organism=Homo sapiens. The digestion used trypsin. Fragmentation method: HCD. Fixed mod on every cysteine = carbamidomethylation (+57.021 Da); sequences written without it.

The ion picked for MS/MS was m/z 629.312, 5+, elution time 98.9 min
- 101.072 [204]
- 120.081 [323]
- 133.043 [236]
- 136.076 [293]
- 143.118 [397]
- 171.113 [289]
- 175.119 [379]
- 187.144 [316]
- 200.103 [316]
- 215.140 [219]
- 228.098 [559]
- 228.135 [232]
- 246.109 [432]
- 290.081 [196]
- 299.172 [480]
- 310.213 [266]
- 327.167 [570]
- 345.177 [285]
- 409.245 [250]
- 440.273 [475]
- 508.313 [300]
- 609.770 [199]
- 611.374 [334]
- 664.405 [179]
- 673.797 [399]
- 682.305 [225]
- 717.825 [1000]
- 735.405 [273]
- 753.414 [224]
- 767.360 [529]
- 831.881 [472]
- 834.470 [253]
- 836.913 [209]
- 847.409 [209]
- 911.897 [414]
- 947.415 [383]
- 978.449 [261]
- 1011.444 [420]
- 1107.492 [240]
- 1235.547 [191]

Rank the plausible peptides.
- SGTVPTPLVVGLGAACEVAQQEMEYDHKR (0.99)

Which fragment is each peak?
{"y1": 175.119, "y3": 440.273, "y6": 847.409, "y7": 978.449, "y8": 1107.492, "y9": 1235.547, "y10++": 682.305, "y11++": 717.825, "y12++": 767.360, "y13++": 831.881, "y14++": 911.897, "y15++": 947.415, "y17++": 1011.444, "b3": 246.109, "b4": 345.177, "b8": 753.414, "y9-NH3++": 609.770, "y10-NH3++": 673.797, "b3-H2O": 228.098, "b4-H2O": 327.167, "b8-H2O": 735.405, "b9-H2O": 834.470, "internal-GL-CO": 143.118, "internal-GL": 171.113, "internal-AQ": 200.103, "internal-GLG": 228.135, "internal-CE": 290.081, "internal-VAQ": 299.172, "internal-PLV": 310.213, "internal-PTPL": 409.245, "internal-PTPLV": 508.313, "imm(Q)": 101.072, "imm(C(cam))": 133.043, "imm(Y)": 136.076}

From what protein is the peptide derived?
Cysteine desulfurase (NFS1, Q9Y697), residues 293 to 321.